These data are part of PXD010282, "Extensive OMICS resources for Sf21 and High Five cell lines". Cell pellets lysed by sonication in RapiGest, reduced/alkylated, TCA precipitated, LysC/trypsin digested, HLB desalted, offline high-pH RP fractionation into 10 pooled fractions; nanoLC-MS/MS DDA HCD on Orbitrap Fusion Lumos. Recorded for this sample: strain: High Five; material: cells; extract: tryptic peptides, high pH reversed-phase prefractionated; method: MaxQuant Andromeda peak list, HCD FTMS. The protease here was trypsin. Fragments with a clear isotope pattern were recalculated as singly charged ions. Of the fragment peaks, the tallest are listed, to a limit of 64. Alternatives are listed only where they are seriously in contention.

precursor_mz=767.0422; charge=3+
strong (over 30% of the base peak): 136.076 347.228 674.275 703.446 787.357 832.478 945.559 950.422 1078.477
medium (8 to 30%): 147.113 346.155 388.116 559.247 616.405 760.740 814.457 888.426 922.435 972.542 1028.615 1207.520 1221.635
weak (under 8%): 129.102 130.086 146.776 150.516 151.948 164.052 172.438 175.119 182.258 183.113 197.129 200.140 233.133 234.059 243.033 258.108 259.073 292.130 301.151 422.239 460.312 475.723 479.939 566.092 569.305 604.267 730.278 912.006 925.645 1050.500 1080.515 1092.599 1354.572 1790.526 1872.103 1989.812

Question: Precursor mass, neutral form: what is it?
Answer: 2298.105 Da, calculated as (m/z − 1.00728) × 3.

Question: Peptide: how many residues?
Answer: Number of residues: 20.

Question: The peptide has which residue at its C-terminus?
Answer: Lysine, i.e. K.

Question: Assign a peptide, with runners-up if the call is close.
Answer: TREGN[Deamidated]DLYQEM[Oxidation]IESGVISLK (high, 95%)

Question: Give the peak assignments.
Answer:
950.422  b8
787.357  b7
674.275  b6
832.478  y8
136.076  Imm-Y
945.559  y9
703.446  y7
1078.477  b9
347.228  y3
1207.520  b10
559.247  b5
1221.635  y11
147.113  y1
616.405  y6
814.457  y8-H2O
292.130  internal-YQ
1092.599  y10
460.312  y4
1354.572  b11
258.108  internal-QE
475.723  b8^2
604.267  b10^2
129.102  y1-H2O
130.086  y1-NH3

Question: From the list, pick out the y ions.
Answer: y1, y3, y4, y6, y7, y8, y9, y10 and y11.

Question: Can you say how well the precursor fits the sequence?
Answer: The deviation from the calculated m/z of 767.0423 is -0.1 ppm.